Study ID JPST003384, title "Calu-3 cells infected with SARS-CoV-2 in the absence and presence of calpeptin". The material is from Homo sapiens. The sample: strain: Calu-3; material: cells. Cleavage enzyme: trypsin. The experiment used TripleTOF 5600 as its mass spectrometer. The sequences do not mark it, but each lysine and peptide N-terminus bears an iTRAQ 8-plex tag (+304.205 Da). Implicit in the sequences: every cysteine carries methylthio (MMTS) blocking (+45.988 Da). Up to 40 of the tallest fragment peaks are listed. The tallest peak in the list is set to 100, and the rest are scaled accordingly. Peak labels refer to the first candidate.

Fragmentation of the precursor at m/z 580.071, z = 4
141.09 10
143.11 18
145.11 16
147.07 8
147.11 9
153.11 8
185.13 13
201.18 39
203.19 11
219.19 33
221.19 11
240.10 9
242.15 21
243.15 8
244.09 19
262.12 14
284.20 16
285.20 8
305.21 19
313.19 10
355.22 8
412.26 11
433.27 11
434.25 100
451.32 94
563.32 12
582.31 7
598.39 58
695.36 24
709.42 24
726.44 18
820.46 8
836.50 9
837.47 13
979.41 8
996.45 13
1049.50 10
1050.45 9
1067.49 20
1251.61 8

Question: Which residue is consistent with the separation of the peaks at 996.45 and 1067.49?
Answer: Peak-to-peak difference 71.04; matches alanine (A), residue mass 71.04.

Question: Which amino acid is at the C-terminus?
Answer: Residue: lysine (K).

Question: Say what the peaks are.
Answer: 242.15 -> internal LQ; 244.09 -> internal NE; 355.22 -> y(3)-17^2; 412.26 -> internal AVLQ; 434.25 -> b(1); 451.32 -> y(1); 598.39 -> y(2); 695.36 -> b(3); 709.42 -> y(3)-17; 726.44 -> y(3); 837.47 -> y(4)-17; 979.41 -> b(6)-17; 996.45 -> b(6); 1050.45 -> b(7)-17; 1067.49 -> b(7); 1251.61 -> b(9)

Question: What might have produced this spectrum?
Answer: EFNEDGALAVLQQFK (high, 99%)

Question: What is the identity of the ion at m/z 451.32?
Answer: mz=451.32; ion=y(1); description=the last residue (K), charge 1+